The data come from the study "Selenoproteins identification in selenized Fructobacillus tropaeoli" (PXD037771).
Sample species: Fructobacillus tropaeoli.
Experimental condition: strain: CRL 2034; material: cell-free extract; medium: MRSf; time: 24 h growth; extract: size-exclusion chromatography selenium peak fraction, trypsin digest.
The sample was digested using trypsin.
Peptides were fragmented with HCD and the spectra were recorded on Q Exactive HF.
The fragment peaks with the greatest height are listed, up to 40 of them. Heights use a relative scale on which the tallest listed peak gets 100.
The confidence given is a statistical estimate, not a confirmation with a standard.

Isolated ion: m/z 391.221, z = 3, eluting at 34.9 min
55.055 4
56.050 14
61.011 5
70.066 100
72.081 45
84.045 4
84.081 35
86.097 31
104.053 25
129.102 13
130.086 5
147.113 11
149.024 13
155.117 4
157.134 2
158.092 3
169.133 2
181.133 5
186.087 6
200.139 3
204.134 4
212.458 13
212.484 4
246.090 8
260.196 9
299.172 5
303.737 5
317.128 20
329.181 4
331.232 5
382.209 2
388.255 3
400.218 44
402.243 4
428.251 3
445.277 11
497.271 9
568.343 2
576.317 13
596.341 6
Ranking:
1. KAEAPVMNALK (confidence 0.99)
Modified residues: none | Formula: C51H90N14O15S | Calculated mass: 1170.6431 Da | Bonds covered: 9 of 10 | From protein: Chaperone protein DnaK (dnaK, A0ABN9YJH5) | Protein positions: 286-296 | Observed mass: 1170.641 Da
Annotation: 147.113 -> y1, 260.196 -> y2, 331.232 -> y3, 445.277 -> y4, 576.317 -> y5, 200.139 -> b2, 329.181 -> b3, 400.218 -> b4, 497.271 -> b5, 596.341 -> b6, 129.102 -> y1-H2O, 130.086 -> y1-NH3, 428.251 -> y4-NH3, 382.209 -> b4-H2O, 568.343 -> a6, 158.092 -> internal-NA-CO, 186.087 -> internal-NA, 246.090 -> internal-MN, 299.172 -> internal-NAL, 317.128 -> internal-MNA, 70.066 -> immonium P, 72.081 -> immonium V, 84.045 -> immonium E-H2O, 84.081 -> immonium K-NH3, 86.097 -> immonium L/I, 104.053 -> immonium M